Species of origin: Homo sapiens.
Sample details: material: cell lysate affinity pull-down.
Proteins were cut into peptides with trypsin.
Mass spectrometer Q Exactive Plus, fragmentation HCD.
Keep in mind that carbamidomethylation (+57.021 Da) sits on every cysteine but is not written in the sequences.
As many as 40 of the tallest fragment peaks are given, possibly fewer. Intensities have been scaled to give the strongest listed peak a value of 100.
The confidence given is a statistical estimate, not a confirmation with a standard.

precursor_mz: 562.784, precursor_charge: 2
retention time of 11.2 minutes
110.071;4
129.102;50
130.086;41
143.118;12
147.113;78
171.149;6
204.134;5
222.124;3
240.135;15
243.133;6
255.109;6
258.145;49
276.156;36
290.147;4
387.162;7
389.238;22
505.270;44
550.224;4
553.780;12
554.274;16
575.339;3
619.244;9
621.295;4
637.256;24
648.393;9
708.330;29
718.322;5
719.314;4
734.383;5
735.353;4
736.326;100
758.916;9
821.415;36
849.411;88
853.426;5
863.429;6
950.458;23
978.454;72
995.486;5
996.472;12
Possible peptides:
1. DRDYSVLEK	firm
Mods: none
Bond coverage: 8 of 8
Protein: E3 ubiquitin-protein ligase RBBP6 (RBBP6, Q7Z6E9)
Organism: Homo sapiens
Measured neutral mass: 1123.553 Da
Ion assignments: 129.102 [y1-H2O], 130.086 [y1-NH3], 147.113 [y1], 243.133 [internal LE], 255.109 [b2-NH3], 258.145 [y2-H2O], 276.156 [y2], 387.162 [b3], 389.238 [y3], 505.270 [y8^2], 550.224 [b4], 553.780 [precursor-H2O^2], 554.274 [precursor-NH3^2], 575.339 [y5], 619.244 [b5-H2O], 637.256 [b5], 708.330 [a6], 718.322 [b6-H2O], 736.326 [b6], 821.415 [a7], 849.411 [b7], 853.426 [y7], 950.458 [a8], 978.454 [b8]